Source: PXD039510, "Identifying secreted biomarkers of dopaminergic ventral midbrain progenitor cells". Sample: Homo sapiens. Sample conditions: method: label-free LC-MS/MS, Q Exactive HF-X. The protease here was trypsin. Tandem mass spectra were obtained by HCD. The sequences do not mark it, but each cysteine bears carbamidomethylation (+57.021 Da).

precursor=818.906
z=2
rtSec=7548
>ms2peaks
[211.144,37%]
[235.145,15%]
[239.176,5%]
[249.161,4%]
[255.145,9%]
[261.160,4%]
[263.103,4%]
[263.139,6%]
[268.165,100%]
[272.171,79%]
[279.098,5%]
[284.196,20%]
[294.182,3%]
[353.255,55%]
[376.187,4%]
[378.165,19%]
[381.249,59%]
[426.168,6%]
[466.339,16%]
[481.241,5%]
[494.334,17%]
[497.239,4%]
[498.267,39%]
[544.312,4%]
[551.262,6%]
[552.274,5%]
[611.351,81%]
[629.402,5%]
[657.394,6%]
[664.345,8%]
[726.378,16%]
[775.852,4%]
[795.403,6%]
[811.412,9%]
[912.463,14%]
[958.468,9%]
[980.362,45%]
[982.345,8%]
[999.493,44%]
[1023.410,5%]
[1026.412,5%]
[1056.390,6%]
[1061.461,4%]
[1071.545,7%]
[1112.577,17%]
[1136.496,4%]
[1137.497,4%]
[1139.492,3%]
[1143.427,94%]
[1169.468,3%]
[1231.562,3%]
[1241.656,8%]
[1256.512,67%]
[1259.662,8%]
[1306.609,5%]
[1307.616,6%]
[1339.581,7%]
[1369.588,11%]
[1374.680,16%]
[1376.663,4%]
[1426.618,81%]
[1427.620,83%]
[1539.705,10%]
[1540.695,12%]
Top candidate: VYDFLSTFITSGMR (prob. 90%)
Modified residues: none | Chemical formula: C75H113N17O22S | Calculated mass: 1635.7967 Da | Matched intensity: 12% | Bond coverage: 8 of 13 | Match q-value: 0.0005 | Protein: Phospholipid transfer protein (PLTP, P55058) | Residues: 164-177 | Protein's organism: Homo sapiens | Observed mass: 1635.797 Da | Order not shown by the fragments: V1-Y2, T10-R14
Fragment matches: 235.145 is a2; 263.139 is b2; 378.165 is b3; 551.262 is y5; 664.345 is y6; 811.412 is y7; 912.463 is y8; 999.493 is y9; 1112.577 is y10; 1374.680 is y12